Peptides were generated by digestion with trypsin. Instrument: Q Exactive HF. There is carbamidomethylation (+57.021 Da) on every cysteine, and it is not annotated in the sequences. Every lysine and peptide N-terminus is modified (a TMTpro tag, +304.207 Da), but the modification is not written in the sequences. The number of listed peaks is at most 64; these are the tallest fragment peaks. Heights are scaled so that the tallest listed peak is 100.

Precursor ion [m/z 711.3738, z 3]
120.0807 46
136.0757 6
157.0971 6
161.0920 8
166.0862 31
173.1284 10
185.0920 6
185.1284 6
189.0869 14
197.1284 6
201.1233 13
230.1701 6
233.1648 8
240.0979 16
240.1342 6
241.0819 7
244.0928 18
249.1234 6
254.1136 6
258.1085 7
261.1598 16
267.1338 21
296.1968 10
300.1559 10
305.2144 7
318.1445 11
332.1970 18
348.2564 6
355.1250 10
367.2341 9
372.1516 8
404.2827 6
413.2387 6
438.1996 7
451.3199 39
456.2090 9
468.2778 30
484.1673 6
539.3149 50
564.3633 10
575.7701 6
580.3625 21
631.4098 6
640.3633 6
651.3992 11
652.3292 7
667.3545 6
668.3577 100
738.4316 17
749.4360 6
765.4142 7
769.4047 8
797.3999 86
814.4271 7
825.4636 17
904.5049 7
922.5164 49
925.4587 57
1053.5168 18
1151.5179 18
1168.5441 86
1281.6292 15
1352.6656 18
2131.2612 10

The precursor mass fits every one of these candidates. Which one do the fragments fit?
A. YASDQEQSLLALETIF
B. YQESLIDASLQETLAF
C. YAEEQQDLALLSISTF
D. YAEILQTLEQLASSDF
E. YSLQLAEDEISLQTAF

The answer is YAEEQQDLALLSISTF, option C. b and y ions matched in the spectrum: 3 for A, 2 for B, 11 for C, 4 for D and 2 for E.

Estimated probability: 99%
Fragment annotation: 120.0807 (imm F), 136.0757 (imm Y), 161.0920 (internal-ST-28), 166.0862 (y1), 173.1284 (internal-LS-28), 185.1284 (internal-LA), 189.0869 (internal-ST), 201.1233 (internal-LS), 240.0979 (internal-EQ-18), 244.0928 (internal-QD), 249.1234 (y2-18), 258.1085 (internal-EQ), 267.1338 (y2), 300.1559 (internal-DLA), 305.2144 (cleaved tag), 372.1516 (internal-QQD), 413.2387 (internal-DLAL), 468.2778 (b1), 539.3149 (b2), 640.3633 (a3), 668.3577 (b3), 769.4047 (a4), 797.3999 (b4), 925.4587 (b5), 1053.5168 (b6), 1151.5179 (b7-17), 1168.5441 (b7), 1281.6292 (b8), 1352.6656 (b9)